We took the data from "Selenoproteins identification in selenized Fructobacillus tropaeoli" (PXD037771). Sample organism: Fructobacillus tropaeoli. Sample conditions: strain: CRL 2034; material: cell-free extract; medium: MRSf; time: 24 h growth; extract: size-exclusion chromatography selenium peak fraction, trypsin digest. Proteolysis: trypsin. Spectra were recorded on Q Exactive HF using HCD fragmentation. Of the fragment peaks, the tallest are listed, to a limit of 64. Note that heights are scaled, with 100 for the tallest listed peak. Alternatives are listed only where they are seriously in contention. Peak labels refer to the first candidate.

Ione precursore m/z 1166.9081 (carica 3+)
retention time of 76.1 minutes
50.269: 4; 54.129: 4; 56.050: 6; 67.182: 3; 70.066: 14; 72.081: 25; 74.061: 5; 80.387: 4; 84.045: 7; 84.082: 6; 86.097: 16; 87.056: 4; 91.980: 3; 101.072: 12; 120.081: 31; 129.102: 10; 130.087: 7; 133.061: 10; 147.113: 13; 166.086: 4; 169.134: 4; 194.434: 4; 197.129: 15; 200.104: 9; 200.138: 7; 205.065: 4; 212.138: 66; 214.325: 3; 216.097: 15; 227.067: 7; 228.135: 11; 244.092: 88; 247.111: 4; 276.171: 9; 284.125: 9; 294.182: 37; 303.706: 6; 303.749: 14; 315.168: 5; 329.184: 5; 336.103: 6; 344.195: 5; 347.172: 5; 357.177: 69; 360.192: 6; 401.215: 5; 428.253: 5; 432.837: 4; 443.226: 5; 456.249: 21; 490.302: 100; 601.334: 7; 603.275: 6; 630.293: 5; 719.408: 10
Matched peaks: y1+ +K (147.113); y1++ (74.061); y2+ +F (294.182); y3++ +V (197.129); y4+ +P (490.302); y6+ +TQ (719.408); b2+ +DQ (244.092); b3+ +L (357.177); b4+ +V (456.249); b5+ +M[+15.9949] (603.275); y1-H2O+ (129.102); y1-NH3+ (130.087); y2-H2O+ (276.171); y5-NH3+ (601.334); b2-NH3+ (227.067); a2+ (216.097); a3+ (329.184); a4+ (428.253); int. AQ (200.104); int. QV-CO (200.138); int. M[+15.9949]G (205.065); int. QV (228.135); int. VM[+15.9949] (247.111); int. PAD (284.125); int. VNT (315.168); int. M[+15.9949]GM (336.103); int. PVF (344.195); int. FAQ (347.172); int. LVM[+15.9949] (360.192); int. NTNL (443.226); P immonium (70.066); V immonium (72.081); Q-NH3 immonium (84.045); K-NH3 immonium (84.082); L/I immonium (86.097); N immonium (87.056); Q immonium (101.072); F immonium (120.081)
Sequence: DQLVM[+15.9949]GMSPADFAQVVNTNLNGTFNVTQPVFK (prob. 0.70) / DQLVMGM[+15.9949]SPADFAQVVNTNLNGTFNVTQPVFK (prob. 0.20)
The site of the modification is ambiguous.
Precursor neutral mass: 3497.702 Da